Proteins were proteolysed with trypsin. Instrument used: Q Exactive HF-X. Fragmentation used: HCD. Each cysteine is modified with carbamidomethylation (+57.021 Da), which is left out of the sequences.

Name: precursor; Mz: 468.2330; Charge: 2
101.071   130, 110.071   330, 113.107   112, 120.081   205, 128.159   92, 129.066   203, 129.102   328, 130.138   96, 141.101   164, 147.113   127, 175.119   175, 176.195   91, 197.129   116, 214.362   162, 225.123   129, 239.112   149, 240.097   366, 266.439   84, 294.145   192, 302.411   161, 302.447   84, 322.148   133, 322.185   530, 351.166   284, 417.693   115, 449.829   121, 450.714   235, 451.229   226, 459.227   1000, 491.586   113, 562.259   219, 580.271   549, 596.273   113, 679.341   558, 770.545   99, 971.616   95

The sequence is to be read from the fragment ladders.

In neutral form, the 2+ precursor at m/z 468.2330 has a mass of 934.451 Da.

y series read C-terminus first; origin at water plus a proton (19.018):
y1 175.119: +156.101 = R
y2 322.185: +147.066 = F
y3 451.229: +129.044 = E
y4 580.271: +129.042 = E
y5 679.341: +99.070 = V
From the final y ion to the full peptide (MH+): 256.12 = a mass that would fit Q + Q

Combined: (256.12 Da)VEEFR. These steps give only the mass of each gap.

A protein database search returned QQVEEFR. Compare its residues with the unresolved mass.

QQ weighs 256.117, for the gap of 256.12.
Calculated mass 934.451 Da; observed 934.451 Da.

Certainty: confident
Fragment ions:
- 175.119: y1 +R
- 322.185: y2 +F
- 451.229: y3 +E
- 580.271: y4 +E
- 679.341: y5 +V
- 562.259: y4-H2O
- 239.112: b2-H2O
- 240.097: b2-NH3
- 101.071: a1
- 459.227: prec-H2O++
- 120.081: imm F